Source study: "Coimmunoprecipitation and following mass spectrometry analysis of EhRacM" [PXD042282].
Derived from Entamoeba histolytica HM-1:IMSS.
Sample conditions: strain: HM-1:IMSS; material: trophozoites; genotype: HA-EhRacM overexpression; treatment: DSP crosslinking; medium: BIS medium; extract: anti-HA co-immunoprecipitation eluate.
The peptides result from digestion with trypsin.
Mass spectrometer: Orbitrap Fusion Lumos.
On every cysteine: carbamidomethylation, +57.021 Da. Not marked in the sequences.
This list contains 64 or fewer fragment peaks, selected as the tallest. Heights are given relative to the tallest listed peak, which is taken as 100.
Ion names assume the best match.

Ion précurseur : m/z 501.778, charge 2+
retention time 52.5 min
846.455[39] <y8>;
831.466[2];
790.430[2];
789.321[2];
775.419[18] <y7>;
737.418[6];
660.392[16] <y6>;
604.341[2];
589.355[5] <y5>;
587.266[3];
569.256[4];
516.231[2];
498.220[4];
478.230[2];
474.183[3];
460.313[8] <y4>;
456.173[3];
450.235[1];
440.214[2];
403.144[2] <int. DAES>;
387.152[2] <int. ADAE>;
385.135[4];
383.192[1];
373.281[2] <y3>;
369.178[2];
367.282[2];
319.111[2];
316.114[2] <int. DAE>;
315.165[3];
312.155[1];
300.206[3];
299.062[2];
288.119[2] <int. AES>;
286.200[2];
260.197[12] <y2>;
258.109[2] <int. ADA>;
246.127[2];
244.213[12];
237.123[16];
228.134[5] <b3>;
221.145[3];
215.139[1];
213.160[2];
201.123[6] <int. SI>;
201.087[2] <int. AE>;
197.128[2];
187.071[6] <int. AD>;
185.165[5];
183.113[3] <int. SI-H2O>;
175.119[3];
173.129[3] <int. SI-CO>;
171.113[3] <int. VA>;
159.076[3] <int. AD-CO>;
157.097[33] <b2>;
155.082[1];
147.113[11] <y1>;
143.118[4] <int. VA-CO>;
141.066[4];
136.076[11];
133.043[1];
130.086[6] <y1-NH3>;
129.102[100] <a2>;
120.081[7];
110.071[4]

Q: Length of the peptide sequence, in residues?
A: Residue count: 10.

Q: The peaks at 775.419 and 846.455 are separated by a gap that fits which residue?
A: The step is 71.036; alanine (A) has residue mass 71.037 and matches it.

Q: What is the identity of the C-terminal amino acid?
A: Lysine [K].

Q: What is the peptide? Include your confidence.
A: GVADAESILK
ID confidence: very high

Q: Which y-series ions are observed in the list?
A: y1, y2, y3, y4, y5, y6, y7 and y8.

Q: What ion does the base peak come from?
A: m/z 129.102 is due to a2, that is, the first 2 residues (GV), charge 1+, minus CO.

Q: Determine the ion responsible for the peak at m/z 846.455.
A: The signal at m/z 846.455 corresponds to y8, namely the last 8 residues (ADAESILK), charge 1+.